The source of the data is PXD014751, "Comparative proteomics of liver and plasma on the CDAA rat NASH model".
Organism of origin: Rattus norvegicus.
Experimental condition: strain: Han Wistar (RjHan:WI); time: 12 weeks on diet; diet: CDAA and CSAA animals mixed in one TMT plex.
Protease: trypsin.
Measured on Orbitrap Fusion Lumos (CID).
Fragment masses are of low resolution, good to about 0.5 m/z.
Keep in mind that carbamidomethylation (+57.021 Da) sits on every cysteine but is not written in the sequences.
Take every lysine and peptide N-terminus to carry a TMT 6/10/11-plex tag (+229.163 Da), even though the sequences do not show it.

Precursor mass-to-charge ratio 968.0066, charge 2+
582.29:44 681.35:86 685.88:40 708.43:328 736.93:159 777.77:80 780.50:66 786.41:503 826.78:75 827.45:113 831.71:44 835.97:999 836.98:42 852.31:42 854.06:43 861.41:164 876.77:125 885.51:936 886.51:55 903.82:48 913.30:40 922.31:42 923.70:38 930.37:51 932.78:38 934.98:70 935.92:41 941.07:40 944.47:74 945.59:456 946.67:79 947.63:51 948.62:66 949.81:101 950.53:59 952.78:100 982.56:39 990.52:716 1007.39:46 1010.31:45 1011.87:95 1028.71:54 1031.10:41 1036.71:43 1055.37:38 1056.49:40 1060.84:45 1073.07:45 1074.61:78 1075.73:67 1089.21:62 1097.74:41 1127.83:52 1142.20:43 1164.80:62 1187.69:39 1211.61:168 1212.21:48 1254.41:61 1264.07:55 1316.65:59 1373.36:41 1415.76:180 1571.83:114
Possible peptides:
1) GM[+15.9949]SLNLEPDNVGVVVF	high
Modifications: oxidation on M2
Formula: C83[13C]4H140N19[15N]O27S
Monoisotopic mass: 1934.0022 Da
Share of listed intensity explained: 26%
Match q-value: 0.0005
Measured neutral mass: 1933.999 Da
Cleavage: one end was not made by the enzyme
Stretches of unproven order: G1-N5, P8-N10, G12-V13, V14-F16
Identified fragments:
582.29 44 ?
681.35 86 ?
685.88 40 ?
708.43 328 ?
736.93 159 ?
777.77 80 ?
780.50 66 ?
786.41 503 ?
826.78 75 ?
827.45 113 ?
831.71 44 ?
835.97 999 ?
836.98 42 ?
852.31 42 ?
854.06 43 ?
861.41 164 b6
876.77 125 ?
885.51 936 ?
886.51 55 ?
903.82 48 ?
913.30 40 ?
922.31 42 ?
923.70 38 ?
930.37 51 ?
932.78 38 ?
934.98 70 ?
935.92 41 ?
941.07 40 ?
944.47 74 ?
945.59 456 y9
946.67 79 y9 isotope
947.63 51 ?
948.62 66 ?
949.81 101 ?
950.53 59 ?
952.78 100 ?
982.56 39 ?
990.52 716 b7
1007.39 46 ?
1010.31 45 ?
1011.87 95 ?
1028.71 54 ?
1031.10 41 ?
1036.71 43 ?
1055.37 38 ?
1056.49 40 y10-H2O
1060.84 45 ?
1073.07 45 ?
1074.61 78 y10
1075.73 67 y10 isotope
1089.21 62 ?
1097.74 41 ?
1127.83 52 ?
1142.20 43 ?
1164.80 62 ?
1187.69 39 y11
1211.61 168 ?
1212.21 48 ?
1254.41 61 ?
1264.07 55 ?
1316.65 59 b10
1373.36 41 ?
1415.76 180 b11
1571.83 114 b13